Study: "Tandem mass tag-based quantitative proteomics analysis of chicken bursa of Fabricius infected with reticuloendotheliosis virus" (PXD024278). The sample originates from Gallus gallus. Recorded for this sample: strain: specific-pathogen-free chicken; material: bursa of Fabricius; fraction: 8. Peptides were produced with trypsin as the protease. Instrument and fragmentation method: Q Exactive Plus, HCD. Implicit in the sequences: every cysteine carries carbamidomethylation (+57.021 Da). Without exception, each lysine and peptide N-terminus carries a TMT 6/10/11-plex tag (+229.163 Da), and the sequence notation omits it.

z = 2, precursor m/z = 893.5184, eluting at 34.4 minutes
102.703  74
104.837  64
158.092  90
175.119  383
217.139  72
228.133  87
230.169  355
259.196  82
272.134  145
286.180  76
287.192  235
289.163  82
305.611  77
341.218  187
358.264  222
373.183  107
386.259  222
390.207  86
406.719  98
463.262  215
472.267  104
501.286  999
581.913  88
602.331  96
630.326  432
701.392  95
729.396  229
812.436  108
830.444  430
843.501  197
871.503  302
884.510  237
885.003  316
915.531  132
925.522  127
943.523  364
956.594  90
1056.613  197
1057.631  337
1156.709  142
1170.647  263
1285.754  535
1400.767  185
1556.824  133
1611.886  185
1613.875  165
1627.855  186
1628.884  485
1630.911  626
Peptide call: GVDEVTIINILTNR (99%)
Calculated mass: 1785.0199 Da | Precursor mass error: +1.3 ppm | Explained intensity: 73% | Backbone bonds with an ion: 12 of 13 | Taxon: Gallus gallus | Residues the ladder does not order: none
Labelled peaks: {"175.119": "y1", "289.163": "y2", "390.207": "y3", "843.501": "y7", "956.594": "y8", "1057.631": "y9", "1156.709": "y10", "1285.754": "y11", "1400.767": "y12", "287.192": "b1", "386.259": "b2", "501.286": "b3", "630.326": "b4", "729.396": "b5", "830.444": "b6", "943.523": "b7", "1056.613": "b8", "1170.647": "b9", "1611.886": "b13", "158.092": "y1-NH3", "272.134": "y2-NH3", "373.183": "y3-NH3", "812.436": "b6-H2O", "925.522": "b7-H2O", "259.196": "a1", "358.264": "a2", "602.331": "a4", "915.531": "a7", "884.510": "p-H2O²⁺", "885.003": "p-NH3²⁺", "228.133": "int. IN", "341.218": "int. IIN", "230.169": "whole tag"}